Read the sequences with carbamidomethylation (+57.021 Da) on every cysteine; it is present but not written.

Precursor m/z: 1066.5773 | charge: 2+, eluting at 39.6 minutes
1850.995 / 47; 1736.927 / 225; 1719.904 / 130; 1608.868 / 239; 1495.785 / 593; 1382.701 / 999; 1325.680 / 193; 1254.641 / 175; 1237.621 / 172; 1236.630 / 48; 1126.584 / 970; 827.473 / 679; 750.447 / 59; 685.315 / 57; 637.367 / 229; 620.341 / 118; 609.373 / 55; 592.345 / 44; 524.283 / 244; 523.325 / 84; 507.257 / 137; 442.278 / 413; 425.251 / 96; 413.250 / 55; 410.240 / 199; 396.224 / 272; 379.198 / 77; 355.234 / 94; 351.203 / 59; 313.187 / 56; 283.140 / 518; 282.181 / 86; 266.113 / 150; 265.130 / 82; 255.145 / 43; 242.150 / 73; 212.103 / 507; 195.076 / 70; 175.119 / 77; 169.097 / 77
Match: NPAIQIIGAQPSDGSQIPGIR (confidence 0.99)
Formula: C92H154N28O30
Monoisotopic mass: 2131.1386 Da
Precursor error: +0.7 ppm
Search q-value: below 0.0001
Protein match: Cysteine synthase (cysM, A5FGY3)
Neutral mass: 2131.140 Da
Order not shown by the fragments: N1-P2, P11-D13, G14-I17, P18-I20
Marked peaks: int(PA) = 169.097, y(1) = 175.119, b(2)-NH3 = 195.076, b(2) = 212.103, int(IQ) = 242.150, a(3) = 255.145, b(3)-H2O = 265.130, b(3)-NH3 = 266.113, int(PAI) = 282.181, b(3) = 283.140, int(AIQ) = 313.187, int(IQI) = 355.234, b(4)-NH3 = 379.198, b(4) = 396.224, int(PAIQ) = 410.240, y(4)-NH3 = 425.251, y(4) = 442.278, b(5)-NH3 = 507.257, int(PAIQI) = 523.325, b(5) = 524.283, a(6) = 609.373, b(6)-NH3 = 620.341, b(6) = 637.367, b(7) = 750.447, y(8) = 827.473, y(11) = 1126.584, y(12)-H2O = 1236.630, y(12)-NH3 = 1237.621, y(12) = 1254.641, y(13) = 1325.680, y(14) = 1382.701, y(15) = 1495.785, y(16) = 1608.868, y(17)-NH3 = 1719.904, y(17) = 1736.927

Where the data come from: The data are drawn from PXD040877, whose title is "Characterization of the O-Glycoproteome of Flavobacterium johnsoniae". The sample under study is from Flavobacterium johnsoniae UW101. Proteolysis was carried out with trypsin. Spectrometer: Orbitrap Fusion Lumos.